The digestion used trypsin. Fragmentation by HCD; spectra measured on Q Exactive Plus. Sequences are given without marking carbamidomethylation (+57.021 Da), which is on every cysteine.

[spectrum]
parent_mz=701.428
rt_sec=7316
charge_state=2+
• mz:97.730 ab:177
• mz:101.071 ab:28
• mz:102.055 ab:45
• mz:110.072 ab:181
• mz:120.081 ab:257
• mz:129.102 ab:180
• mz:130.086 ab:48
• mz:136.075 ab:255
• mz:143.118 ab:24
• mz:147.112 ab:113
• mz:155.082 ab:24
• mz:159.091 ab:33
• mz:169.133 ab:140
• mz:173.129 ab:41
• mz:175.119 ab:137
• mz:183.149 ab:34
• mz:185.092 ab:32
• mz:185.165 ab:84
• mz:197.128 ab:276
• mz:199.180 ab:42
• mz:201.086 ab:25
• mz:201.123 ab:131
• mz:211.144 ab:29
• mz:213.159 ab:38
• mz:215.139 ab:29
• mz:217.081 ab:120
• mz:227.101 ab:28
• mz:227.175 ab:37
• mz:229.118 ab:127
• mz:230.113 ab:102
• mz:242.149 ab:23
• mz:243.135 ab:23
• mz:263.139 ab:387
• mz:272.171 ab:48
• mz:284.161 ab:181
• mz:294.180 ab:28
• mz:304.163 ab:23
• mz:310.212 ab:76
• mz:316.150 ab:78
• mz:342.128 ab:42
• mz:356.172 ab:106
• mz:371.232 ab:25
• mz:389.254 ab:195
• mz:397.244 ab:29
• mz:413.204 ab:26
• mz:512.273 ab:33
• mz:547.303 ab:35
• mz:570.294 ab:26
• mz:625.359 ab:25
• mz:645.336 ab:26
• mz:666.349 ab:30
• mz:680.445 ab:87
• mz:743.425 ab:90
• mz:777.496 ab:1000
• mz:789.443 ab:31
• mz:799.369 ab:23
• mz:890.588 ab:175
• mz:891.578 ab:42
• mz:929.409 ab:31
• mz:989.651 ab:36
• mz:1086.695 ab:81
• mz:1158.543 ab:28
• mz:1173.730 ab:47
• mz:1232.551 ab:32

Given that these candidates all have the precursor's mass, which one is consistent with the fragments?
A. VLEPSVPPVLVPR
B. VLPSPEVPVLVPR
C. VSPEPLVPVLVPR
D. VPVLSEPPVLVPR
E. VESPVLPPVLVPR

Pick E, VESPVLPPVLVPR. Match counts for b and y ions: 7 for A, 6 for B, 6 for C, 7 for D and 14 for E.

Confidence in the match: 99%
Annotation: immonium E (102.055) | y1 (175.119) | a2 (201.123) | b2 (229.118) | y2 (272.171) | internal SPV (284.161) | internal PPV (294.180) | internal PVL (310.212) | b3 (316.150) | y7^2 (389.254) | internal SPVL (397.244) | b4 (413.204) | b5 (512.273) | b6 (625.359) | y6 (680.445) | y7 (777.496) | y8 (890.588) | y9 (989.651) | y10 (1086.695) | y11 (1173.730)